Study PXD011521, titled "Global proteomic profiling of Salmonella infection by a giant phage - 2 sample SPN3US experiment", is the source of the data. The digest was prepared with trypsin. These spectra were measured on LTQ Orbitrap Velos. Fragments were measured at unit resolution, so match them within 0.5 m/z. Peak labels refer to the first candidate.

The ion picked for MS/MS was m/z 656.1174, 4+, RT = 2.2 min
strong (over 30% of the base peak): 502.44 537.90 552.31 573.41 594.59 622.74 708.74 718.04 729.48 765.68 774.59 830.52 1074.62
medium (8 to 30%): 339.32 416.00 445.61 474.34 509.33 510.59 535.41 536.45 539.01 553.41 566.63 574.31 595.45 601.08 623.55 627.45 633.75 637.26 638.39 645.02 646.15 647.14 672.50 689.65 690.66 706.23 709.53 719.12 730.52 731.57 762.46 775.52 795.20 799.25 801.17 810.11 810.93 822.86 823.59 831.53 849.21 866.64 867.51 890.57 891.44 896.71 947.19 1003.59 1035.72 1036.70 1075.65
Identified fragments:
- y4+, 474.34
- y5+ +V, 573.41
- y6+ +V, 672.50
- y7+ +G, 729.48
- y8+ +T, 830.52
- y13++, 689.65
- y14++ +G, 718.04
- y15++ +I, 774.59
- y16++ +A, 810.11
- y17++ +L, 866.64
- y20++ +PLQ, 1035.72
- b6+, 552.31
- b8+ +PL, 762.46
- b9+ +Q, 890.57
- b10+ +L, 1003.59
- b10++, 502.44
- b13++ +AIG, 622.74
- b18++, 896.71
- b19++ +T, 947.19
- b11+ or b22++, 1074.62
- b6+ iso1, 553.41
- y5+ iso1, 574.31
- y7+ iso1, 730.52
- y8+ iso1, 831.53
- b9+ iso1, 891.44
Proposed sequence: LGANPVPLQLAIGAE[+14.0157]EGFTGVVDLVK
Posterior probability: 0.20
Other contenders: LGANPVPLQLAIGAEE[+14.0157]GFTGVVDLVK (0.20); anything else (0.60)
Positional isomers that this scan does not fully resolve.
Neutral mass: 2620.440 Da